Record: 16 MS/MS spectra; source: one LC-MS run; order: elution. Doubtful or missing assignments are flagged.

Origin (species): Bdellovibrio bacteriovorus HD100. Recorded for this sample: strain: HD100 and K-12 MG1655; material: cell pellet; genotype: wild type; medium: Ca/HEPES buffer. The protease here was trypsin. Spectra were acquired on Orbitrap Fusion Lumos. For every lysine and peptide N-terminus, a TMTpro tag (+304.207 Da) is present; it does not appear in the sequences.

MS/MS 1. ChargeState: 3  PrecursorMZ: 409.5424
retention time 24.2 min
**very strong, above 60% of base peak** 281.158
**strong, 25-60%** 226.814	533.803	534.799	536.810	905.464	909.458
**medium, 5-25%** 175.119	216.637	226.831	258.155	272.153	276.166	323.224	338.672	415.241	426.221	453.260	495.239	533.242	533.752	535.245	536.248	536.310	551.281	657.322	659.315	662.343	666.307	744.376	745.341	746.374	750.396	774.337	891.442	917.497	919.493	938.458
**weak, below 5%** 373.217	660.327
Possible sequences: {"MDDERTR": "99%"}
Modifications: only the fixed ones
Theoretical neutral mass: 1225.6046 Da
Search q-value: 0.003
Source protein: Cytidylate kinase (cmk, Q6MP09)
Ion assignments:
175.119 → y(1)
216.637 → y(3)(2+)
258.155 → y(2)-H2O
272.153 → y(4)-H2O(2+)
276.166 → y(2)
281.158 → y(4)(2+)
338.672 → y(5)(2+)
415.241 → y(3)-NH3
551.281 → b(2)
659.315 → y(5)-NH3
666.307 → b(3)
774.337 → y(6)-NH3

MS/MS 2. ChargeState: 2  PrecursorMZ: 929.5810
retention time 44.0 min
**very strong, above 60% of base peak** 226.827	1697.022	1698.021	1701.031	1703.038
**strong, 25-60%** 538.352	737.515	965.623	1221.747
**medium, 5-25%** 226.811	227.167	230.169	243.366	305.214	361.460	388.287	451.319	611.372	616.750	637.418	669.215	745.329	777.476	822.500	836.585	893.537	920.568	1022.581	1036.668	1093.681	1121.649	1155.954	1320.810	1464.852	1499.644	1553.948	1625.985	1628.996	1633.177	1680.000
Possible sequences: {"KVEAGQVSK": "99%"}
Modifications: only the fixed ones
Theoretical neutral mass: 1857.1505 Da
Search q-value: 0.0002
Source protein: DNA-directed RNA polymerase subunit beta (rpoB, Q6MJ09)
Ion assignments:
305.214 → tag ion
451.319 → y(1)
538.352 → y(2)
611.372 → b(6)(2+)
637.418 → y(3)
737.515 → b(1)
822.500 → y(5)
836.585 → b(2)
893.537 → y(6)
920.568 → precursor-H2O(2+)
965.623 → b(3)
1022.581 → y(7)
1036.668 → b(4)
1093.681 → b(5)
1121.649 → y(8)
1221.747 → b(6)
1320.810 → b(7)

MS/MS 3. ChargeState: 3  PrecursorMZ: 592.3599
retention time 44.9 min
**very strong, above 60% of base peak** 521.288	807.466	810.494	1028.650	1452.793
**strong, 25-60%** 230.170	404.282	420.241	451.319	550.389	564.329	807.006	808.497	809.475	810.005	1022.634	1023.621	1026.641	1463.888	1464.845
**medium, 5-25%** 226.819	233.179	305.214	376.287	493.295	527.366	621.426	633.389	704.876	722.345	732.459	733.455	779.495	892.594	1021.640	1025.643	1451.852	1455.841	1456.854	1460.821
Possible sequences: {"MGNDKAVK": "90%"}
Modifications: only the fixed ones
Theoretical neutral mass: 1774.0593 Da
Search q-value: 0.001
Source protein: Probable cytosol aminopeptidase (pepA, Q6MH10)
Ion assignments:
305.214 → tag ion
451.319 → y(1)
527.366 → y(4)(2+)
550.389 → y(2)
621.426 → y(3)
633.389 → y(6)-NH3(2+)
722.345 → b(4)

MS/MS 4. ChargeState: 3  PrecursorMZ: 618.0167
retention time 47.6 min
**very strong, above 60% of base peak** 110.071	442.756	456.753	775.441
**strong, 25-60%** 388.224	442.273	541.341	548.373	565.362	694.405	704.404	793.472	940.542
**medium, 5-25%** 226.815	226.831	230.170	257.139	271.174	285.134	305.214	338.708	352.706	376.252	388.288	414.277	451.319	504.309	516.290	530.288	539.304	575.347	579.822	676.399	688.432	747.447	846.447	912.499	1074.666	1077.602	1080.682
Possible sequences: {"HVYAHFVENK": "99%"}
Modifications: only the fixed ones
Theoretical neutral mass: 1851.0288 Da
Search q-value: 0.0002
Source protein: Nicotinate-nucleotide adenylyltransferase (Bd2547, Q6MK64)
Ion assignments:
110.071 → Imm-H
257.139 → int(HF-CO)
271.174 → b(2)(2+)
285.134 → int(HF)
305.214 → tag ion
352.706 → b(3)(2+)
388.224 → b(4)(2+)
414.277 → a(1)
442.273 → b(1)
451.319 → y(1)
456.753 → b(5)(2+)
530.288 → b(6)(2+)
539.304 → y(6)(2+)
541.341 → b(2)
565.362 → y(2)
579.822 → b(7)(2+)
676.399 → y(3)-H2O
694.405 → y(3)
704.404 → b(3)
747.447 → a(4)
775.441 → b(4)
793.472 → y(4)
912.499 → b(5)
940.542 → y(5)
1077.602 → y(6)

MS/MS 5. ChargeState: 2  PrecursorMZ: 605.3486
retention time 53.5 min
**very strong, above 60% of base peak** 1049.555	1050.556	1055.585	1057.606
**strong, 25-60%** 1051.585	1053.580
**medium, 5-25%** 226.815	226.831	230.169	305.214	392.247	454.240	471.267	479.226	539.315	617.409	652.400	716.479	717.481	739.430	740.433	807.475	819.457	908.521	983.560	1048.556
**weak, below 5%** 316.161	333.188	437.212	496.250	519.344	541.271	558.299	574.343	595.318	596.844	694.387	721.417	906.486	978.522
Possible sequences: {"SFLSPAQR": "90%"}
Modifications: only the fixed ones
Theoretical neutral mass: 1208.6838 Da
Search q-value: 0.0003
Source protein: Motility protein A (motA, Q6MIX4)
Ion assignments:
305.214 → tag ion
392.247 → b(1)
454.240 → y(4)-NH3
471.267 → y(4)
539.315 → b(2)
541.271 → y(5)-NH3
558.299 → y(5)
652.400 → b(3)
721.417 → b(4)-H2O
739.430 → b(4)

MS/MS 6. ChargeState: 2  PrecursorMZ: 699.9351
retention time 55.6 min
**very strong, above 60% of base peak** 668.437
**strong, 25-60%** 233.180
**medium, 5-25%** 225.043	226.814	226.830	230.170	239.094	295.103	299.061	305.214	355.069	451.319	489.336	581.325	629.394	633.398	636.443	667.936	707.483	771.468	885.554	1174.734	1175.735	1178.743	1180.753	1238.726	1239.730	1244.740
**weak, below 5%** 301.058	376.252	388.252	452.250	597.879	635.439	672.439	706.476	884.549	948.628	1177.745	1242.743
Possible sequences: {"M(ox)LQAAIK": "90%"}
Modifications: oxidation on M1
Theoretical neutral mass: 1397.8562 Da
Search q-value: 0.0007
Source protein: Glutamyl-tRNA amidotransferase (Bd0240, Q6MR59)
Ion assignments:
305.214 → tag ion
451.319 → y(1)
452.250 → b(1)
629.394 → b(3)-CH4SO
635.439 → y(3)
667.936 → precursor-CH4SO(2+)
706.476 → y(4)
771.468 → b(5)-CH4SO
884.549 → b(6)-CH4SO

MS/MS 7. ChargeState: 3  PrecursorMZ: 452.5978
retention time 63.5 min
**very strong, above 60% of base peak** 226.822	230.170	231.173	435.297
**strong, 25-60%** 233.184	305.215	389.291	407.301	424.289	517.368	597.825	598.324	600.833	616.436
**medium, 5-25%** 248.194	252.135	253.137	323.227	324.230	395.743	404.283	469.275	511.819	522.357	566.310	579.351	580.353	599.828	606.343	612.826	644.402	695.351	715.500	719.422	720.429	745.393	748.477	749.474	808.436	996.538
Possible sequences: {"SRLEFLMR": "90%"}
Modifications: only the fixed ones
Theoretical neutral mass: 1354.7716 Da
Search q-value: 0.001
Source protein: UvrABC system protein A (uvrA, Q6MRC9)
Ion assignments:
305.215 → tag ion
395.743 → b(4)(2+)
469.275 → b(5)(2+)
566.310 → y(4)
644.402 → b(3)-NH3
695.351 → y(5)
808.436 → y(6)

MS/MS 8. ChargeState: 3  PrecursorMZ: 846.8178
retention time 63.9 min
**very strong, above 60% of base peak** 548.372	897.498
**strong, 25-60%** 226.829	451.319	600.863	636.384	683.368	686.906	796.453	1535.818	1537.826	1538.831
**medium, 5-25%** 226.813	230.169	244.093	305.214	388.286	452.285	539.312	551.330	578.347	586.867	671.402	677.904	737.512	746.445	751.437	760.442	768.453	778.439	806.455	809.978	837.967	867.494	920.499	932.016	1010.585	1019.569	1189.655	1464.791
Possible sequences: {"KGYSGVATFVNEEPK": "99%"}
Modifications: only the fixed ones
Theoretical neutral mass: 2537.4311 Da
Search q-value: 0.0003
Source protein: Exodeoxyribonuclease III (Bd3524, Q6MHL6)
Ion assignments:
244.093 → int(NE)
305.214 → tag ion
451.319 → y(1)
548.372 → y(2)
551.330 → b(5)(2+)
600.863 → b(6)(2+)
636.384 → b(7)(2+)
677.904 → b(8)-H2O(2+)
686.906 → b(8)(2+)
737.512 → b(1)
751.437 → b(9)-H2O(2+)
760.442 → b(9)(2+)
806.455 → y(4)
809.978 → b(10)(2+)
920.499 → y(5)
1019.569 → y(6)

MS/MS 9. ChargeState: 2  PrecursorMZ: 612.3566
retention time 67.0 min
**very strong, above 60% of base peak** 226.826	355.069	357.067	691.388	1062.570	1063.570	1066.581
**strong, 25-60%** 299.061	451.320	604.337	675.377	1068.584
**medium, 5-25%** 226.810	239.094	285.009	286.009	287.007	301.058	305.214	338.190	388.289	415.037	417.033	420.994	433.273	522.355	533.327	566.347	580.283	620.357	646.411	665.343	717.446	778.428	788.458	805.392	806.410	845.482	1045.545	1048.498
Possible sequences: {"IDLAGQFR": "90%"}
Modifications: only the fixed ones
Theoretical neutral mass: 1222.6995 Da
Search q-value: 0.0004
Source protein: Acetylornithine/succinyldiaminopimelate aminotransferase (argD, Q6MRF9)
Ion assignments:
305.214 → tag ion
533.327 → b(2)
646.411 → b(3)
691.388 → y(6)
717.446 → b(4)
806.410 → y(7)

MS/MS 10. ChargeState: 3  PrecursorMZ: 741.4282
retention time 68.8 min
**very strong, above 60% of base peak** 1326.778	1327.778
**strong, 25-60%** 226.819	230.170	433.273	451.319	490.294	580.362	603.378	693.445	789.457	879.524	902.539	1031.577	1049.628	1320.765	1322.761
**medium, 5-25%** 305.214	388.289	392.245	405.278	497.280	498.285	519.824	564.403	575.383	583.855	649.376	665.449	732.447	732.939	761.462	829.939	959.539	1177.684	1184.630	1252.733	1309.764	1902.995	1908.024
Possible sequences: {"SVKDQMMETLK": "90%"}
Modifications: only the fixed ones
Theoretical neutral mass: 2221.2632 Da
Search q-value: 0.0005
Source protein: Putative phosphate regulon protein (Bd2761, Q6MJL4)
Ion assignments:
305.214 → tag ion
392.245 → b(1)
451.319 → y(1)
519.824 → b(4)(2+)
564.403 → y(2)
583.855 → b(5)(2+)
649.376 → b(6)(2+)
665.449 → y(3)
829.939 → b(9)(2+)
1184.630 → y(7)
Probable second peptide in the scan: QGIWIEK (2+), giving b(2) 490.294, y(2) 580.362, b(3) 603.378, y(3) 693.445, b(4) 789.457, y(4) 879.524, b(5) 902.539, b(6) 1031.577, y(6) 1049.628

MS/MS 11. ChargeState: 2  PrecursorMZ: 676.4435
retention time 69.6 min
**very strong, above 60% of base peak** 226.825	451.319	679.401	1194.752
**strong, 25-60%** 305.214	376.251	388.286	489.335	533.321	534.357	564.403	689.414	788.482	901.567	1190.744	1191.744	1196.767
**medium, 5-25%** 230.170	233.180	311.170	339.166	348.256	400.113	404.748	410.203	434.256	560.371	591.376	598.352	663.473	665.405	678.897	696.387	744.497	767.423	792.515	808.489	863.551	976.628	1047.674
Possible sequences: {"ALAEVIK": "65%", "ALAEVLK": "35%"}
Ion assignments for the first candidate:
305.214 → tag ion
348.256 → a(1)
376.251 → b(1)
451.319 → y(1)
489.335 → b(2)
560.371 → b(3)
564.403 → y(2)
663.473 → y(3)
689.414 → b(4)
788.482 → b(5)
792.515 → y(4)
863.551 → y(5)
901.567 → b(6)
976.628 → y(6)

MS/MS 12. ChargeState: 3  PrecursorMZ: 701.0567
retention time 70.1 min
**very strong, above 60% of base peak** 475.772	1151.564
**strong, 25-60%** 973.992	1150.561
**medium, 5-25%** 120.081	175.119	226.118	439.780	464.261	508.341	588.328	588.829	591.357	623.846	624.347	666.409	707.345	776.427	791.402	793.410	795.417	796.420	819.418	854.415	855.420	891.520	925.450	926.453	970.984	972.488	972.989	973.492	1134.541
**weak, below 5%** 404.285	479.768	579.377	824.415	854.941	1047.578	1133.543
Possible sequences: {"VWEGVTAYPQSAGK": "90%"}
Modifications: only the fixed ones
Theoretical neutral mass: 2100.1501 Da
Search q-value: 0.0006
Source protein: ASP external chaperone domain-containing protein (Bd0375, Q6MQT5)
Ion assignments:
404.285 → b(1)
508.341 → y(2)
579.377 → y(3)
666.409 → y(4)
776.427 → b(4)
891.520 → y(6)
1047.578 → b(7)
Probable second peptide in the scan: RFLNDPQAFNEAFAR (3+), giving y(1) 175.119, y(4) 464.261, y(6) 707.345, y(7) 854.415, y(8) 925.450, y(10) 1150.561

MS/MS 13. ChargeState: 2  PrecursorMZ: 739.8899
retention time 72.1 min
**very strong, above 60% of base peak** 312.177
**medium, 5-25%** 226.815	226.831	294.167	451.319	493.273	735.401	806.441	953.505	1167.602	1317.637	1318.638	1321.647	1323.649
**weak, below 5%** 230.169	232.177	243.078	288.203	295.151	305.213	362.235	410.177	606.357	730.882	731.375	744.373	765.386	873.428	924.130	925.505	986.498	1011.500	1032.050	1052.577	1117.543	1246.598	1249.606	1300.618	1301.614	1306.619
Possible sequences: {"GMLEAFVDHR": "99%"}
Modifications: only the fixed ones
Theoretical neutral mass: 1477.7672 Da
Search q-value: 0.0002
Source protein: DNA gyrase subunit A (gyrA, Q6MRR7)
Ion assignments:
294.167 → y(2)-H2O
295.151 → y(2)-NH3
305.213 → tag ion
312.177 → y(2)
362.235 → b(1)
410.177 → y(3)-NH3
493.273 → b(2)
606.357 → b(3)
730.882 → precursor-H2O(2+)
731.375 → precursor-NH3(2+)
735.401 → b(4)
744.373 → y(6)
806.441 → b(5)
873.428 → y(7)
925.505 → a(6)
953.505 → b(6)
986.498 → y(8)
1052.577 → b(7)
1117.543 → y(9)
1167.602 → b(8)

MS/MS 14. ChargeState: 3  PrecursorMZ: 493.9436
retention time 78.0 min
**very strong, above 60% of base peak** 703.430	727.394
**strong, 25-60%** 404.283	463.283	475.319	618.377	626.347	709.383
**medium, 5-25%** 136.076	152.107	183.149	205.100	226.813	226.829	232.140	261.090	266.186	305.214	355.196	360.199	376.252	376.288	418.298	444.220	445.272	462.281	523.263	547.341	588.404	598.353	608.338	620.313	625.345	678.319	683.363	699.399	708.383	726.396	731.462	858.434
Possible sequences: {"LEALASFGPDR": "90%"}
Modifications: only the fixed ones
Theoretical neutral mass: 1478.8054 Da
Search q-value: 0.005
Source protein: Succinyl-diaminopimelate desuccinylase (dapE, Q6MRF8)
Ion assignments:
305.214 → tag ion
418.298 → b(1)
444.220 → y(4)
547.341 → b(2)
618.377 → b(3)
678.319 → y(6)
731.462 → b(4)

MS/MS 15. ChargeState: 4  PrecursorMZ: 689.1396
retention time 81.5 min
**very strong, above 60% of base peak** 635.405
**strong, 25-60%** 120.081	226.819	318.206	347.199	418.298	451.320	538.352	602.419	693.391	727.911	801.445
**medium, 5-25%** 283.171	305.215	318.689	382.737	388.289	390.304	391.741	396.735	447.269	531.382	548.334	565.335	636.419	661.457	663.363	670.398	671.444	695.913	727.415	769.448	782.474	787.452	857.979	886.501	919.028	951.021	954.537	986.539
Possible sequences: {"IM(ox)AGVDKDFLGEAFPSK": "99%"}
Modifications: oxidation on M2
Theoretical neutral mass: 2752.5291 Da
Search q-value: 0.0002
Source protein: Energy-dependent translational throttle protein EttA (ettA, Q6MNC7)
Ion assignments:
120.081 → Imm-F
305.215 → tag ion
318.206 → y(3)(2+)
382.737 → y(4)-H2O(2+)
390.304 → a(1)
391.741 → y(4)(2+)
418.298 → b(1)
451.320 → y(1)
538.352 → y(2)
548.334 → int(DK)
565.335 → b(2)
635.405 → y(3)
663.363 → int(DKD)
670.398 → b(7)(2+)
693.391 → b(4)
727.911 → b(8)(2+)
782.474 → y(4)
801.445 → b(9)(2+)
886.501 → b(11)(2+)
951.021 → b(12)(2+)
986.539 → b(13)(2+)

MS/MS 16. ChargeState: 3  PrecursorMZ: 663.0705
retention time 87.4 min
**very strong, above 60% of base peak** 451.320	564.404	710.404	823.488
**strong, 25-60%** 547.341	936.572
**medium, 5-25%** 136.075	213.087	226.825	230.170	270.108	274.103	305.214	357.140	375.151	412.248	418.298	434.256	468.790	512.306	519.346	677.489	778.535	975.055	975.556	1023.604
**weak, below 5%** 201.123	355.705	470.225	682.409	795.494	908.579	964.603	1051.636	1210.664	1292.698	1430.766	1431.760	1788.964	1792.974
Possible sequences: {"ELYLISGETLLK": "99%"}
Modifications: only the fixed ones
Theoretical neutral mass: 1986.1898 Da
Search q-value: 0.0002
Source protein: L,D-TPase catalytic domain-containing protein (Bd2061, Q6MLF0)
Ion assignments:
136.075 → Imm-Y
201.123 → int(IS)
274.103 → int(SGE)
305.214 → tag ion
375.151 → int(SGET)
434.256 → b(1)
451.320 → y(1)
519.346 → a(2)
547.341 → b(2)
564.404 → y(2)
677.489 → y(3)
682.409 → a(3)
710.404 → b(3)
778.535 → y(4)
795.494 → a(4)
823.488 → b(4)
908.579 → a(5)
936.572 → b(5)
964.603 → y(6)
1023.604 → b(6)
1051.636 → y(7)
1292.698 → b(9)-H2O